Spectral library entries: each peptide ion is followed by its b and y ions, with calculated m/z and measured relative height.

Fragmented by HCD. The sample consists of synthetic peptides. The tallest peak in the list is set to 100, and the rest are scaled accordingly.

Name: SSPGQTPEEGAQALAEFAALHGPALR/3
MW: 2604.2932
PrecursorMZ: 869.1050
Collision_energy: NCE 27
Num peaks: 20
175.119 3 y(1)
325.690 3 y(6)^2
456.293 3 y(4)
457.204 5 b(5)
513.314 18 y(5)
558.252 10 b(6)
650.373 13 y(6)
763.457 5 y(7)
834.494 5 y(8)
846.963 10 y(17)^2
905.532 5 y(9)
911.484 5 y(18)^2
976.005 3 y(19)^2
1024.532 100 y(20)^2
1052.600 5 y(10)
1075.055 31 y(21)^2
1167.595 5 y(23)^2
1181.643 3 y(11)
1216.122 3 y(24)^2
1252.680 5 y(12)

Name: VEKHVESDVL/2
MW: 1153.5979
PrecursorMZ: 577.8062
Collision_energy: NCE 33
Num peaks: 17
132.102 33 y(1)
229.118 16 b(2)
231.170 14 y(2)
357.213 3 b(3)
361.695 7 b(6)^2
405.211 5 b(7)^2
462.725 100 b(8)^2
494.272 15 b(4)
512.259 16 b(9)^2
593.341 24 b(5)
722.383 14 b(6)
798.399 2 y(7)
809.415 7 b(7)
924.442 69 b(8)
926.494 4 y(8)
1023.511 15 b(9)
1055.537 2 y(9)

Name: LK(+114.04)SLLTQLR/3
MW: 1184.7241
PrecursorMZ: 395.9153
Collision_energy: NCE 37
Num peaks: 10
175.119 47 y(1)
288.203 36 y(2)
356.229 11 b(2)
416.262 49 y(3)
443.261 23 b(3)
517.309 100 y(4)
556.345 15 b(4)
630.393 21 y(5)
743.477 3 y(6)
830.509 3 y(7)

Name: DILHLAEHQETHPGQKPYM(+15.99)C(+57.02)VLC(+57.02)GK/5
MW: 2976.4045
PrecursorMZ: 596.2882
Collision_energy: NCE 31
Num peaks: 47
147.113 16 y(1)
204.134 22 y(2)
229.118 41 b(2)
240.134 7 b(4)^2
342.202 3 b(3)
364.165 27 y(3)
368.678 3 y(6)^2
442.195 3 y(7)^2
465.246 5 b(8)^2
475.569 2 b(12)^3
477.249 31 y(4)
479.261 15 b(4)
518.581 100 y(13)^3
529.275 7 b(9)^2
569.613 2 b(15)^3
572.253 13 y(9)^2
576.317 17 y(5)
592.345 14 b(5)
593.796 10 b(10)^2
597.949 4 y(15)^3
612.311 4 b(16)^3
636.301 12 y(10)^2
644.320 31 b(11)^2
663.382 6 b(6)
683.650 5 y(17)^3
700.330 6 y(11)^2
712.849 15 b(12)^2
728.841 20 y(12)^2
729.336 34 y(18)^3
736.348 20 y(6)
772.350 5 y(19)^3
777.367 53 y(13)^2
792.425 14 b(7)
796.029 20 y(20)^3
801.372 3 b(20)^3
833.724 23 y(21)^3
834.395 31 b(21)^3
845.897 5 y(14)^2
883.383 5 y(7)
896.421 3 y(15)^2
960.942 2 y(16)^2
1024.971 2 y(17)^2
1046.447 3 y(8)
1143.500 16 y(9)
1186.585 4 b(10)
1271.594 2 y(10)
1287.633 5 b(11)

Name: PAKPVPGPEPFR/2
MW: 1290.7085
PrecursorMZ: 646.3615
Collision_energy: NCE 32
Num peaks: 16
169.097 10 b(2)
175.119 2 y(1)
297.192 14 b(3)
394.245 2 b(4)
400.208 9 y(7)^2
419.240 6 y(3)
493.313 7 b(5)
562.317 12 y(10)^2
597.835 1 y(11)^2
645.336 2 y(5)
702.357 3 y(6)
799.410 47 y(7)
898.478 5 y(8)
995.531 100 y(9)
1123.626 2 y(10)
1194.663 2 y(11)

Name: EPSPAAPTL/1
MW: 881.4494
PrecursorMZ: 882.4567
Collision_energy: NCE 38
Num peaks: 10
132.102 3 y(1)
227.103 12 b(2)
233.150 47 y(2)
314.135 10 b(3)
330.202 100 y(3)
401.239 16 y(4)
411.187 7 b(4)
482.225 7 b(5)
553.262 6 b(6)
569.329 8 y(6)

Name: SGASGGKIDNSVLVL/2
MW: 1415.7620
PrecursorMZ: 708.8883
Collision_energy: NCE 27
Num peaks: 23
132.102 4 y(1)
145.061 5 b(2)
216.098 10 b(3)
231.170 59 y(2)
303.130 7 b(4)
344.254 8 y(3)
360.151 2 b(5)
417.173 2 b(6)
444.215 3 b(10)^2
487.731 48 b(11)^2
537.265 52 b(12)^2
545.268 7 b(7)
593.807 45 b(13)^2
643.341 6 b(14)^2
658.352 10 b(8)
773.379 6 b(9)
887.422 7 b(10)
974.454 38 b(11)
1073.522 100 b(12)
1114.647 2 y(11)
1186.606 78 b(13)
1201.679 2 y(12)
1285.675 2 b(14)

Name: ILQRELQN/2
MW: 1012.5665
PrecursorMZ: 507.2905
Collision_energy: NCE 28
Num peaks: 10
133.061 46 y(1)
227.175 35 b(2)
377.235 11 b(6)^2
441.264 11 b(7)^2
640.378 21 b(5)
659.347 10 y(5)
753.462 47 b(6)
787.406 100 y(6)
881.520 68 b(7)
900.490 36 y(7)

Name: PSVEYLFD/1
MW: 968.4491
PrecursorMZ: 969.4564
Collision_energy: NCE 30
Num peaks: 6
185.092 29 b(2)
281.113 13 y(2)
284.160 33 b(3)
413.203 100 b(4)
576.266 61 b(5)
689.350 21 b(6)

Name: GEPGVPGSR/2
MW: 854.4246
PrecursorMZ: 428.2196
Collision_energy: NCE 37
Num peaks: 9
175.119 7 y(1)
187.071 5 b(2)
208.616 5 y(4)^2
319.172 4 y(3)
335.188 6 y(7)^2
416.225 100 y(4)
515.294 8 y(5)
572.315 33 y(6)
669.368 25 y(7)

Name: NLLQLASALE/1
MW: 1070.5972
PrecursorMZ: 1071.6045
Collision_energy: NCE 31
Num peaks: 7
228.134 93 b(2)
341.218 100 b(3)
469.277 80 b(4)
582.361 63 b(5)
653.398 49 b(6)
740.430 17 b(7)
811.467 13 b(8)

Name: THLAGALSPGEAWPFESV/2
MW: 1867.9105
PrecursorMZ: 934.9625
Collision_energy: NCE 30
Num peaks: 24
118.086 4 y(1)
205.118 7 y(2)
239.114 8 b(2)
334.161 8 y(3)
352.198 9 b(3)
423.235 5 b(4)
480.257 5 b(5)
481.229 3 y(4)
517.767 1 b(11)^2
551.294 18 b(6)
553.285 3 b(12)^2
578.282 100 y(5)
646.325 5 b(13)^2
664.378 23 b(7)
694.852 6 b(14)^2
751.410 39 b(8)
764.361 15 y(6)
905.484 2 b(10)
1034.526 11 b(11)
1105.564 32 b(12)
1118.515 10 y(10)
1205.547 2 y(11)
1291.643 59 b(13)
1535.764 2 b(15)

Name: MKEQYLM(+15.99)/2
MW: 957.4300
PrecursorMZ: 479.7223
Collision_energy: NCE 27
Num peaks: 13
166.053 100 y(1)
260.143 10 b(2)
279.137 26 y(2)
340.657 2 b(5)^2
389.185 6 b(3)
414.202 3 y(6)^2
442.201 11 y(3)
517.244 8 b(4)
570.259 1 y(4)
680.307 14 b(5)
699.302 2 y(5)
793.391 20 b(6)
827.397 22 y(6)